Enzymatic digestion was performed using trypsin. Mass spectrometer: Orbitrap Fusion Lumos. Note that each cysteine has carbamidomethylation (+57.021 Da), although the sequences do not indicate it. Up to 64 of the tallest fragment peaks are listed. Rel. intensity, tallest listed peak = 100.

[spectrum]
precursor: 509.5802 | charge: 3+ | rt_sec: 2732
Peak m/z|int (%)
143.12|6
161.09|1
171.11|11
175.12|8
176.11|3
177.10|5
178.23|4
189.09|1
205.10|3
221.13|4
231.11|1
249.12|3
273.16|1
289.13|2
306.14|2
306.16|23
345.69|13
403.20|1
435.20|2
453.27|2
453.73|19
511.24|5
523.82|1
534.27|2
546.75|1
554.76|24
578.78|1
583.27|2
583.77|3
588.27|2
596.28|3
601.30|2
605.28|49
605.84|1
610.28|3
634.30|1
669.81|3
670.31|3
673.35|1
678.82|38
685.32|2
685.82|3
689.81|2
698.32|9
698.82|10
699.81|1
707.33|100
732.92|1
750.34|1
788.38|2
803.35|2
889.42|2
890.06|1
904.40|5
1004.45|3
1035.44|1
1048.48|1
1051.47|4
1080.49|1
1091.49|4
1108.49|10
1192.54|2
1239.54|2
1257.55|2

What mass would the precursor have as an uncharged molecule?
Computed: 1525.719 Da. Method: (m/z − 1.00728) × 3.

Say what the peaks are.
175.12 = y1 +R | 306.16 = y2 +M | 435.20 = y3 +E | 534.27 = y4 +V | 345.69 = y5²⁺ +R | 403.20 = y6²⁺ +D | 453.73 = y7²⁺ +T | 511.24 = y8²⁺ +D | 554.76 = y9²⁺ +S | 605.28 = y10²⁺ +T | 678.82 = y11²⁺ +F | 707.33 = y12²⁺ +G | 171.11 = b2 +LG | 289.13 = y2-NH3 | 673.35 = y5-NH3 | 788.38 = y6-NH3 | 889.42 = y7-NH3 | 1004.45 = y8-NH3 | 1091.49 = y9-NH3 | 1192.54 = y10-NH3 | 596.28 = y10-H2O²⁺ | 669.81 = y11-H2O²⁺ | 698.32 = y12-H2O²⁺ | 143.12 = a2 | 161.09 = TS-CO internal | 177.10 = GF-CO internal | 189.09 = TS internal | 205.10 = GF internal | 221.13 = FT-CO internal | 231.11 = FT-H2O internal | 249.12 = FT internal | 670.31 = y11-H2O²⁺ 13C | 698.82 = y12-H2O²⁺ 13C

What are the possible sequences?
- LGFTSDTDRVEMR, probability 0.99

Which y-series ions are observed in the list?
y1, y2, y3, y4, y5, y6, y7, y8, y9, y10, y11 and y12.

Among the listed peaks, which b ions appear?
b2.

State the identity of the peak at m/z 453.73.
At m/z 453.73 the ion is y7²⁺, which denotes the last 7 residues (TDRVEMR), charge 2+.